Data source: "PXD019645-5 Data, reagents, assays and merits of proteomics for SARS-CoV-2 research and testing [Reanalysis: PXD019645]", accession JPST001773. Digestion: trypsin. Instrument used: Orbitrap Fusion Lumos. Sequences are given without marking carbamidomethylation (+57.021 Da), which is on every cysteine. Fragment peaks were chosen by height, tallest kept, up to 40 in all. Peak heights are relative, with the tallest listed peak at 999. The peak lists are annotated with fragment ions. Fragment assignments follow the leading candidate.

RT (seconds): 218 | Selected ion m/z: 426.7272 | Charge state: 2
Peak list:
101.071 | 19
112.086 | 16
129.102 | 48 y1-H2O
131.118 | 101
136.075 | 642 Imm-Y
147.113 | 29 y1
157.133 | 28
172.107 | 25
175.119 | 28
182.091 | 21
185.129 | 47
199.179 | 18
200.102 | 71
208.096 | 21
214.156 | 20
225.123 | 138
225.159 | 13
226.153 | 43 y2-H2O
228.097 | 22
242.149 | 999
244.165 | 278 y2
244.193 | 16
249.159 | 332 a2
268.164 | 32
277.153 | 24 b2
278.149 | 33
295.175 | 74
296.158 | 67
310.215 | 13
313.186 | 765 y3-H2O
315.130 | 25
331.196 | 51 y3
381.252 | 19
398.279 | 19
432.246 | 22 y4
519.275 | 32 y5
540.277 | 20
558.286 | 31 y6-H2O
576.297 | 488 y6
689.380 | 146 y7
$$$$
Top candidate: YLGSTSPK, probability 0.99
Modifications: none | Calculated monoisotopic mass: 851.4389 Da | Explained intensity: 61% | Order not shown by the fragments: none